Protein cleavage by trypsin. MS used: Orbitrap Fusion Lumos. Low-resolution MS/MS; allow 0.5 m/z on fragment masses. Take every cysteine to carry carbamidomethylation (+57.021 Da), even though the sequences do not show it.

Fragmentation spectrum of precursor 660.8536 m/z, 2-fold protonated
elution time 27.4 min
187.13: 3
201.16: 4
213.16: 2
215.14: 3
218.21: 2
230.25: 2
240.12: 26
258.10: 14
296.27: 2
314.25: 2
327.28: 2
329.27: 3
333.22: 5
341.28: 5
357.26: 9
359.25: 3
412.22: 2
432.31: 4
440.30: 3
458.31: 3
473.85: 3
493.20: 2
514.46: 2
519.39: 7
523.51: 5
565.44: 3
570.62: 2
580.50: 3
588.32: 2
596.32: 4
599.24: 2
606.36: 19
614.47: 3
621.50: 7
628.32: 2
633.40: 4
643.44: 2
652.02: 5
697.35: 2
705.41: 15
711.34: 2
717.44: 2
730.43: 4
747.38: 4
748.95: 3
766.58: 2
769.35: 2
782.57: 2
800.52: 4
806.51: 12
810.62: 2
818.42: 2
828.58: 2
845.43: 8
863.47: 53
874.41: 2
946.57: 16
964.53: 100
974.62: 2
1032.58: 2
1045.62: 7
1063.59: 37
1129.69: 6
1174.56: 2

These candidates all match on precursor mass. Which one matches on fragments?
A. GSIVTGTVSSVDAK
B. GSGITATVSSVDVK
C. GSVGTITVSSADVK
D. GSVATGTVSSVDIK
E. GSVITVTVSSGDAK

Option A. Compare the matched b and y ions: 14 for A, 2 for B, 6 for C, 4 for D and 8 for E.

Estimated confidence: 99%
Fragment annotation: 201.16 -> y2-NH3 | 218.21 -> y2 | 230.25 -> a3 | 240.12 -> b3-H2O | 258.10 -> b3 | 329.27 -> a4 | 333.22 -> y3 | 357.26 -> b4 | 432.31 -> y4 | 440.30 -> b5-H2O | 458.31 -> b5 | 519.39 -> y5 | 606.36 -> y6 | 652.02 -> parent-H2O++ | 697.35 -> b8-H2O | 705.41 -> y7 | 806.51 -> y8 | 845.43 -> y9-H2O | 863.47 -> y9 | 946.57 -> y10-H2O | 964.53 -> y10 | 1045.62 -> y11-H2O | 1063.59 -> y11 | 1174.56 -> b13